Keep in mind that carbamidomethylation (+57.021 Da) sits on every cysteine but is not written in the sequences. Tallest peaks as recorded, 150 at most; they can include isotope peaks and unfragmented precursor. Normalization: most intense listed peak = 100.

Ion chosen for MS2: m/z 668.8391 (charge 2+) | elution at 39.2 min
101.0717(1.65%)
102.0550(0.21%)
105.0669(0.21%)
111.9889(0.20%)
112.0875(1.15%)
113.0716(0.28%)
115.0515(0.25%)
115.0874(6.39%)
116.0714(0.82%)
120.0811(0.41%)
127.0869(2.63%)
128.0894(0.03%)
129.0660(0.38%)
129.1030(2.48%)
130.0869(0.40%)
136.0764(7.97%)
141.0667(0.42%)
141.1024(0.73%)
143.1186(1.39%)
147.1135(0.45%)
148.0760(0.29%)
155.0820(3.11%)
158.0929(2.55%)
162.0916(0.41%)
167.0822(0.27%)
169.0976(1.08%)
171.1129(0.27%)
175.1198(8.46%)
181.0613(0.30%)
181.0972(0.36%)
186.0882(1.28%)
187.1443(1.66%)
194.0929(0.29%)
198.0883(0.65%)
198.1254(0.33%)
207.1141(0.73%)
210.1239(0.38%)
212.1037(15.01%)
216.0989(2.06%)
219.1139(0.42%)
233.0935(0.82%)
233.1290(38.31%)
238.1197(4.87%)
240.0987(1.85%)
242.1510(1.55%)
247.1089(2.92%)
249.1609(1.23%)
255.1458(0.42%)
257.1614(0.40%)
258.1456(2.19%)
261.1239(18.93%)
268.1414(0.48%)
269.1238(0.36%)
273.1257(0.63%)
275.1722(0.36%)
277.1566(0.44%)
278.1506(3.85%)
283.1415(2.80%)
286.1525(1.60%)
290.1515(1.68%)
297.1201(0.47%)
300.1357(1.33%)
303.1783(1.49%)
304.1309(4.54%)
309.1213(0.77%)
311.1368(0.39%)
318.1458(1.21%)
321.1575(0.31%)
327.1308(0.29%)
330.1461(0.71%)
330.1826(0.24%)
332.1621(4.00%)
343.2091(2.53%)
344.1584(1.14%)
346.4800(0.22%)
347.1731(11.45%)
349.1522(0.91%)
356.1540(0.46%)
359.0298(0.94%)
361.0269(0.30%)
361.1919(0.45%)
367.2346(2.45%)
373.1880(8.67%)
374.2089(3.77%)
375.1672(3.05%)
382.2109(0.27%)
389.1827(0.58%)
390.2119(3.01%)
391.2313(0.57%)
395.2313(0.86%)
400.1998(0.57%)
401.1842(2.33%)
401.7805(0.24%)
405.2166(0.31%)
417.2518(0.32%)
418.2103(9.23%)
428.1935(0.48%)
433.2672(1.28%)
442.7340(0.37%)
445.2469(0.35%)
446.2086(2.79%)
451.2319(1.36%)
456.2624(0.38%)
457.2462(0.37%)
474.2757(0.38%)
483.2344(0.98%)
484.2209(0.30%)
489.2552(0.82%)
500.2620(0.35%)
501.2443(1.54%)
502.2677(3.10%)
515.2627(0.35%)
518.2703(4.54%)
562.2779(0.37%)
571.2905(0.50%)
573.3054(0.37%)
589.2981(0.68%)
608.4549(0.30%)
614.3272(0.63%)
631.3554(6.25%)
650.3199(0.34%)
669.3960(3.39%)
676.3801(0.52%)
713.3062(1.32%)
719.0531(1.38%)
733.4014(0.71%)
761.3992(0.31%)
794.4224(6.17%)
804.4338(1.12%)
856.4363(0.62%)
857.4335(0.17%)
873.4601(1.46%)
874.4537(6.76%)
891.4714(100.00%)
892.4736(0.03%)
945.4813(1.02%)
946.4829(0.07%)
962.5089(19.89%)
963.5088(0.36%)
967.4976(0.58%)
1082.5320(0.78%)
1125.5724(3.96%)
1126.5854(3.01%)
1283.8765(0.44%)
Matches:
* GGPYAPYIQSQR, probability 0.99
Molecular formula: C60H89N17O18
Theoretical neutral mass: 1335.6571 Da
Precursor error: +4.9 ppm
Backbone bonds with an ion: 10 of 11
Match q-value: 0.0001
Protein: Glutamate--tRNA ligase (gltX, A0AA87NMK8)
Position in protein: 75-86
Order not fixed by the main ion series: none
Peaks accounted for: 101.0717 (Q immonium), 112.0875 (R-NH3 immonium), 115.0515 (b2), 127.0869 (GP-CO internal), 128.0894 (GP-CO internal+i), 136.0764 (Y immonium), 141.1024 (AP-CO internal), 155.0820 (GP internal), 158.0929 (y1-NH3), 169.0976 (AP internal), 175.1198 (y1), 194.0929 (b3-H2O), 198.0883 (QS-H2O internal), 212.1037 (b3), 216.0989 (QS internal), 233.1290 (PY-CO internal), 242.1510 (IQ internal), 249.1609 (YI-CO internal), 261.1239 (PY internal), 277.1566 (YI internal), 286.1525 (y2-NH3), 303.1783 (y2), 318.1458 (GPY internal), 332.1621 (PYA internal), 344.1584 (QSQ internal), 347.1731 (a4), 373.1880 (y3-NH3), 374.2089 (PYI internal), 375.1672 (b4), 389.1827 (GPYA internal), 390.2119 (y3), 405.2166 (YIQ internal), 418.2103 (a5), 428.1935 (b5-H2O), 445.2469 (APYI internal), 446.2086 (b5), 500.2620 (y4-H2O), 501.2443 (y4-NH3), 502.2677 (PYIQ internal), 518.2703 (y4), 589.2981 (PYIQS internal), 614.3272 (y5-NH3), 631.3554 (y5), 794.4224 (y6), 873.4601 (y7-H2O), 891.4714 (y7), 892.4736 (y7+i), 945.4813 (y8-NH3), 946.4829 (y8-NH3+i), 962.5089 (y8), 963.5088 (y8+i), 1125.5724 (y9), 1126.5854 (y9+i)
Probable co-eluting peptide: NAADYAGPQYIR, charge 2, m/z 669.83; its peaks: 186.0882 (b2), 676.3801 (y5), 733.4014 (y6), 804.4338 (y7), 967.4976 (y8), 1082.5320 (y9)

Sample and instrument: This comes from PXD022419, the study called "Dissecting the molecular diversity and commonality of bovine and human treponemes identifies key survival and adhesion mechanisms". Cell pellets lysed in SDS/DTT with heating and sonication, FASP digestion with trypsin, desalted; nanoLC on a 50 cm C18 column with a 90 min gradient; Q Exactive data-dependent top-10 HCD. enzyme=trypsin. Tandem mass spectra were obtained on Q Exactive.